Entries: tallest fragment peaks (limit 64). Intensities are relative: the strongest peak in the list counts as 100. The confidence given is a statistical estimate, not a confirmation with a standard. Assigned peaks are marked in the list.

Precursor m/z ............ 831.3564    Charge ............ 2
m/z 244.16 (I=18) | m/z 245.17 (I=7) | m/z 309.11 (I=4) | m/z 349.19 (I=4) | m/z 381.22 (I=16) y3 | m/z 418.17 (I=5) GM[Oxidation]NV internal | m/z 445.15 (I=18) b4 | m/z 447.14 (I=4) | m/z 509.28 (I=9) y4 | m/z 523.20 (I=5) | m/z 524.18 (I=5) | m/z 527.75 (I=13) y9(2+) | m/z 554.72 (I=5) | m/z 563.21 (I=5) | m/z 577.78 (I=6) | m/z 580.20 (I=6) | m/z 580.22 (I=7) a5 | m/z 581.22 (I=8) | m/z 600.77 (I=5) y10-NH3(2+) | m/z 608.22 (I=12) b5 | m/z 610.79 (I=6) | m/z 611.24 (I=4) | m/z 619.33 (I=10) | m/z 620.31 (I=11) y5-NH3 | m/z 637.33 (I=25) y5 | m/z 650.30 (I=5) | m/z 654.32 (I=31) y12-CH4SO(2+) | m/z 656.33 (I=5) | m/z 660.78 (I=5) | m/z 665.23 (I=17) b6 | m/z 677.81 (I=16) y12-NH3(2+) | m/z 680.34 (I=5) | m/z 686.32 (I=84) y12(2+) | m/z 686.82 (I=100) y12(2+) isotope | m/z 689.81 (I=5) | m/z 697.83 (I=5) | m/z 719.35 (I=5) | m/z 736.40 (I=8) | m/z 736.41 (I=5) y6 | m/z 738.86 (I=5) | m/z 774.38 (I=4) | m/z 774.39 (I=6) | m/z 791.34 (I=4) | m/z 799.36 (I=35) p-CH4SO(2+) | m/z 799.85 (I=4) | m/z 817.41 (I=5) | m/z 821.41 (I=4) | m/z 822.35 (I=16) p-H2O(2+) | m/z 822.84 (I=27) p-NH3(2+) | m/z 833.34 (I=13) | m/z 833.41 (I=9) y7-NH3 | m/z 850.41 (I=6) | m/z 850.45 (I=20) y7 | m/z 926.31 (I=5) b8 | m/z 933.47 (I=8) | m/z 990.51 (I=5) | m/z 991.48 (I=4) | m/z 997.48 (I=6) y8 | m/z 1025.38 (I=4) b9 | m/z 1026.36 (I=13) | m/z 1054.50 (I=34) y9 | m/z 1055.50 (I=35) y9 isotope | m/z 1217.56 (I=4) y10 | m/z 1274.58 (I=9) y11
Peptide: C[Pyro-carbamidomethyl]FPGYGM[Oxidation]NVQQHPK
Est. probability: 75%
Alternatives: nothing close

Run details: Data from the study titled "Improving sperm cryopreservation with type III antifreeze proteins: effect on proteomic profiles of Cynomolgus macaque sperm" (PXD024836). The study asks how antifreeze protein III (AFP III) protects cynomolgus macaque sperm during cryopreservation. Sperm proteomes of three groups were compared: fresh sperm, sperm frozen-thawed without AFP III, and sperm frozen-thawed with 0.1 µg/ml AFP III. Sample details: organism: Macaca fascicularis; material: sperm. Enzymatic digestion was performed using trypsin. Acquisition was done on timsTOF Pro.